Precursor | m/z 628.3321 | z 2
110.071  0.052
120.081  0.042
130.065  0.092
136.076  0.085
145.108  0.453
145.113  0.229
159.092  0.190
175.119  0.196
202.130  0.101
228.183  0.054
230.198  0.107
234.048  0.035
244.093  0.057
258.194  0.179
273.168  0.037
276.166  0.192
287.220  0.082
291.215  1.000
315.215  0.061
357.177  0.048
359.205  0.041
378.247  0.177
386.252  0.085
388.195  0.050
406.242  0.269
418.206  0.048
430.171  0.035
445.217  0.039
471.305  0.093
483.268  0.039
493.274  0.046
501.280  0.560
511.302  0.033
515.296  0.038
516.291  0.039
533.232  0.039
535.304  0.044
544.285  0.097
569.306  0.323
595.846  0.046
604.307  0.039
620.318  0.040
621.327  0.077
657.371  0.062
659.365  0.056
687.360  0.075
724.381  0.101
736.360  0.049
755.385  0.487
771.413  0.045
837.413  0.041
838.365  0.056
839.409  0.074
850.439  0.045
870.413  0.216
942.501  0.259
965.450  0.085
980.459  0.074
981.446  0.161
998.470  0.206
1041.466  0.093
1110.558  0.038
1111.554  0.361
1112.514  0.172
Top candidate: (+144.10)-IQDWYDK(+144.10) (confident, 99%)
Elemental formula: C53[13C]6H86N12[15N]2O16 | Monoisotopic mass: 1254.6488 Da | Mass error: +0.7 ppm | Share of listed intensity explained: 57% | Backbone bonds with an ion: 6 of 6 | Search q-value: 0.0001 | From protein: Keratin, type I cytoskeletal 9 (KRT9, P35527) | Residues: 185-191 | Protein's organism: Homo sapiens | Measured neutral mass: 1254.650 Da
Peak identities: {"y1": 291.215, "y2": 406.242, "y3": 569.306, "y4": 755.385, "y5": 870.413, "y6": 998.470, "b1": 258.194, "b2": 386.252, "b3": 501.280, "b4": 687.360, "b6": 965.450, "y6-H2O": 980.459, "y6-NH3": 981.446, "b3-H2O": 483.268, "a1": 230.198, "a4": 659.365, "QD internal": 244.093, "QDW internal": 430.171, "imm Y": 136.076, "imm W": 159.092, "cleaved tag": 145.108}

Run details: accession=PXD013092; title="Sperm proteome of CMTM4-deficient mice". Species of origin: Mus musculus. Experimental condition: material: sperm; itraq mix: Cmtm4 knockout and wild type. Protein digestion was performed with trypsin. Analysis was carried out on Q Exactive.